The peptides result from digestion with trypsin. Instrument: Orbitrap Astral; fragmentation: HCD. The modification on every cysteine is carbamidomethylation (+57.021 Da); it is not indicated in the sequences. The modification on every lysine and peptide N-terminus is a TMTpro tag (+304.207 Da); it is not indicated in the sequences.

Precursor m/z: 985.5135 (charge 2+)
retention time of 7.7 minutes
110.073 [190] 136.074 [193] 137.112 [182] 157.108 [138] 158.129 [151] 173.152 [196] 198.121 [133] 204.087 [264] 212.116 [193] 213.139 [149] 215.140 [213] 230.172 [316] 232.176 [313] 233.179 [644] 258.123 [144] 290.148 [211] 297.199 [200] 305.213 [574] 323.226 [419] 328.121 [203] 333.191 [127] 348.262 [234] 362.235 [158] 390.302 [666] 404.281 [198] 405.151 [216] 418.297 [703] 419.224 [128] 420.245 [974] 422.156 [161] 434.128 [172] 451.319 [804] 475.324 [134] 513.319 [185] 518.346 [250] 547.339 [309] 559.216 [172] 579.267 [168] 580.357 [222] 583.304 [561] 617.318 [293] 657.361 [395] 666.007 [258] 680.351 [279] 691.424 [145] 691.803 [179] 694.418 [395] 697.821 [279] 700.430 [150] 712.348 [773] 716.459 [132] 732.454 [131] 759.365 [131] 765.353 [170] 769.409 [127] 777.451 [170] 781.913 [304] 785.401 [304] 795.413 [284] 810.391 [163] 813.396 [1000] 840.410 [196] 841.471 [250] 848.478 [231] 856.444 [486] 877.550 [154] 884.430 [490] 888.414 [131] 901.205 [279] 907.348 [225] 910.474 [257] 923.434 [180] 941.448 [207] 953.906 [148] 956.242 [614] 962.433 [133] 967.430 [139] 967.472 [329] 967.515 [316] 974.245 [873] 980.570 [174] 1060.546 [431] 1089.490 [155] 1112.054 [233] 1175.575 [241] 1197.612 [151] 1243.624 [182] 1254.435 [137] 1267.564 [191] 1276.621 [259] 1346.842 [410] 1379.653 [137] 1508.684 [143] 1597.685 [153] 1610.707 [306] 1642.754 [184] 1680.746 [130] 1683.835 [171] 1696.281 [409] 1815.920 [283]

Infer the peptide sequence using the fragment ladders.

Precursor record: m/z 985.5135 | charge 2+ | neutral mass 1969.012 Da.

y series, C-terminal end first, starting from the mass of water plus a proton (19.018):
y1 451.319: +432.301 = K(+304.21)
y2 580.357: +129.038 = E
y 1060.546: +480.189 = a gap (residues unknown)
y 1175.575: +115.029 = D
y 1276.621: +101.046 = T
The gap from the last y ion to the whole peptide (MH+) is 693.40, which corresponds to a gap (residues unknown)

b fragments, read from the N-terminus, starting with one proton (1.007):
b1 418.297: +417.290 = L/I with the terminal +304.21
b2 547.339: +129.042 = E
b 910.474: +363.135 = a gap (residues unknown)

The complement of y 1276.621 lies 147.07 from b 547.339: F

These singly charged ions give only part of the sequence: LEFTD{480.189}EK. Each L may be isoleucine.

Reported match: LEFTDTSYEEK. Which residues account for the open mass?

- TSYE: calculated 480.186, observed 480.189
Total: 1969.018 Da calculated, 1969.012 Da from the precursor.

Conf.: 99%
Marked peaks: 136.074 (imm(Y)), 305.213 (cleaved tag), 390.302 (a1), 418.297 (b1), 422.156 (int(YEE)), 451.319 (y1), 547.339 (b2), 580.357 (y2), 712.348 (y9^2), 777.451 (b4-18), 910.474 (b5), 1060.546 (y6), 1175.575 (y7), 1243.624 (b8-18), 1276.621 (y8)